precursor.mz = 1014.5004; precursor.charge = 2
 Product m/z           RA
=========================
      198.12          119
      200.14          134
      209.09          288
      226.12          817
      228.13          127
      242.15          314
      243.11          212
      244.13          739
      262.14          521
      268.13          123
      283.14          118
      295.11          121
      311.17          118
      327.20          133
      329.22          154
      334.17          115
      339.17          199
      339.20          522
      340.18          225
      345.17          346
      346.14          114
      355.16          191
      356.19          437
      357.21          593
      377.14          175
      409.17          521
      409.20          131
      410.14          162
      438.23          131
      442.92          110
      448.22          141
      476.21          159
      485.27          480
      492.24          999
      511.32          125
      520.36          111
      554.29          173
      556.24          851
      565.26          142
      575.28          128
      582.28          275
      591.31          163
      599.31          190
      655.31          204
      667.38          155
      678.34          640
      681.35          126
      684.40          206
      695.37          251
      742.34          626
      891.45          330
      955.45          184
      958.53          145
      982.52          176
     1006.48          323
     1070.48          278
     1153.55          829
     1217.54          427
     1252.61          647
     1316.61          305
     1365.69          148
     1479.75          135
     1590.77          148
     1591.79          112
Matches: {"DKIQNIVFDNVSVFM[Oxidation]DK": "almost certain, 99%"}
PTMs: oxidation on M15
Calculated mass: 2027.0034 Da
Precursor error: -8.4 ppm
Matched intensity: 81%
Bond coverage: 13 of 16
Taxon: Flavobacterium johnsoniae
Neutral mass: 2026.986 Da
Explained peaks: 262.14 y2 | 409.17 y3 | 556.24 y4 | 655.31 y5 | 742.34 y6 | 955.45 y8 | 1070.48 y9 | 1217.54 y10 | 1316.61 y11 | 244.13 b2 | 357.21 b3 | 485.27 b4 | 599.31 b5 | 958.53 b8 | 345.17 y3-CH4SO | 492.24 y4-CH4SO | 591.31 y5-CH4SO | 891.45 y8-CH4SO | 1006.48 y9-CH4SO | 1153.55 y10-CH4SO | 1252.61 y11-CH4SO | 1479.75 y13-CH4SO | 226.12 b2-H2O | 339.20 b3-H2O | 340.18 b3-NH3 | 582.28 b5-NH3 | 695.37 b6-NH3 | 678.34 b12-H2O++ | 329.22 a3 | 200.14 internal NI-CO | 228.13 internal NI | 242.15 internal IQ | 243.11 internal QN | 295.11 internal FM[Oxidation] | 327.20 internal NIV | 334.17 internal SVF | 356.19 internal IQN | 377.14 internal FDN | 410.14 internal FM[Oxidation]D | 476.21 internal VFDN

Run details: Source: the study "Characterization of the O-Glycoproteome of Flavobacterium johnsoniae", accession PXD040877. Sampled organism(s): Flavobacterium johnsoniae UW101. The proteins were cleaved with trypsin. Instrument | Orbitrap Fusion Lumos.